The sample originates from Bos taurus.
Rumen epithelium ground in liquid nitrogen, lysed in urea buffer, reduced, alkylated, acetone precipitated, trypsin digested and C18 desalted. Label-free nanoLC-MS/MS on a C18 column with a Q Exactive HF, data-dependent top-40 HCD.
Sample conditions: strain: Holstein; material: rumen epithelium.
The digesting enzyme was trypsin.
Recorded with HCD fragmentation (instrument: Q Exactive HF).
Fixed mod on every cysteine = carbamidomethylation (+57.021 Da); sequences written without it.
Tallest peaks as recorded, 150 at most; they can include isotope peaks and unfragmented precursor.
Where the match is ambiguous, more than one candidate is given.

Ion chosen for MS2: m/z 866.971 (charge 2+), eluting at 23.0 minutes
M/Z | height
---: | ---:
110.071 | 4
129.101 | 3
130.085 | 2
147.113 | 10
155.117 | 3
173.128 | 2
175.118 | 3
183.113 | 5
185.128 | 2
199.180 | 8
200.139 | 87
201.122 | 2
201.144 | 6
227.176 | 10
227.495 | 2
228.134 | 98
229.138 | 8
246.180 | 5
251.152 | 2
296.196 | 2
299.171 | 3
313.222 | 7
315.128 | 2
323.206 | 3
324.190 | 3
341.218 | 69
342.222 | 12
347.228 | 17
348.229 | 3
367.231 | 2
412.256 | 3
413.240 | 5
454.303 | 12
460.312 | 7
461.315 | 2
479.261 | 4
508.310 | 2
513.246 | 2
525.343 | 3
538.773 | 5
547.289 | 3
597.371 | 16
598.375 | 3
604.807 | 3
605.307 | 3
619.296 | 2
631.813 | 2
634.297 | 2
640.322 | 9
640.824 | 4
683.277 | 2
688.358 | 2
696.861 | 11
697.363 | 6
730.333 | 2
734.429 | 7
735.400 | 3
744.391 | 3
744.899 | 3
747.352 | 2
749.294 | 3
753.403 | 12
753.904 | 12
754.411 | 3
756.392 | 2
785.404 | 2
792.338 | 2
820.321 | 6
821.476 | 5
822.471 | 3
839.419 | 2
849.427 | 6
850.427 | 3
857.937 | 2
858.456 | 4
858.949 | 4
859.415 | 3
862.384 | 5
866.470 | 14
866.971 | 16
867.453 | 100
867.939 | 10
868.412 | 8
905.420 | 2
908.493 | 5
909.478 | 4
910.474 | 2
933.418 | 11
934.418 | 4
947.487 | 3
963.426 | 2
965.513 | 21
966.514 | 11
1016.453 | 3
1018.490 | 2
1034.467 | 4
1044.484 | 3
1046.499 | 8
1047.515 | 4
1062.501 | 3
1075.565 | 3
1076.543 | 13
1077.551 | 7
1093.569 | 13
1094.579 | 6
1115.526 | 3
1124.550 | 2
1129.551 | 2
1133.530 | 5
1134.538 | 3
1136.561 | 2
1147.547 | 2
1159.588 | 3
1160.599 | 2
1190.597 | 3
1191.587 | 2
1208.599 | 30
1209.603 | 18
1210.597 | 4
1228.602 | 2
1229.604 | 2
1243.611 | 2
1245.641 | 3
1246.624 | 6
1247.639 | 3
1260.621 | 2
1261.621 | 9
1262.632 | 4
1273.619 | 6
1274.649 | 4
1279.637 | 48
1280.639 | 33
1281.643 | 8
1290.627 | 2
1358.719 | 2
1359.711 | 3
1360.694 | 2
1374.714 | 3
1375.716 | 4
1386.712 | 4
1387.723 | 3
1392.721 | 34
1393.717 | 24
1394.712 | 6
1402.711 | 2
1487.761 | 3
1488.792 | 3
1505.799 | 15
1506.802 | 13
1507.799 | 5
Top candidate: NILLADQGSSHHITVK
Match confidence: 99%
Other candidates: nothing close
Mods: none
Intensity explained: 73%
Fragment assignments:
ion	m/z
immonium H	110.071
y1-H2O	129.101
y1-NH3	130.085
y1	147.113
int TV-CO	173.128
int TV-H2O	183.113
int LA	185.128
int IL-CO	199.180
a2	200.139
int TV	201.122
a2 iso1	201.144
int IL	227.176
b2	228.134
b2 iso1	229.138
y2	246.180
a3	313.222
int ADQ	315.128
b3-H2O	323.206
b3-NH3	324.190
b3	341.218
b3 iso1	342.222
y3	347.228
y3 iso1	348.229
int LLAD	413.240
b4	454.303
y4	460.312
y4 iso1	461.315
b5-NH3	508.310
b5	525.343
y10-NH3++	538.773
y10++	547.289
y5	597.371
y5 iso1	598.375
y11++	604.807
y11++ iso1	605.307
y12-NH3++	631.813
y12++	640.322
y12++ iso1	640.824
y13-NH3++	688.358
y13++	696.861
y13++ iso1	697.363
y6	734.429
b14++	744.391
y14-NH3++	744.899
y14++	753.403
y14++ iso1	753.904
y14++ iso2	754.411
b15-NH3++	785.404
parent-NH3++	858.456
parent++	866.971
y8	908.493
y9	965.513
y9 iso1	966.514
y10-H2O	1075.565
y10-NH3	1076.543
y10-NH3 iso1	1077.551
y10	1093.569
y10 iso1	1094.579
b11	1136.561
y11-H2O	1190.597
y11	1208.599
y11 iso1	1209.603
y11 iso2	1210.597
y12-H2O	1261.621
y12-H2O iso1	1262.632
b12	1273.619
y12	1279.637
y12 iso1	1280.639
y12 iso2	1281.643
a13	1358.719
a13 iso1	1359.711
y13-H2O	1374.714
y13-H2O iso1	1375.716
b13	1386.712
b13 iso1	1387.723
y13	1392.721
y13 iso1	1393.717
y13 iso2	1394.712
b14	1487.761
y14-NH3	1488.792
y14	1505.799
y14 iso1	1506.802
y14 iso2	1507.799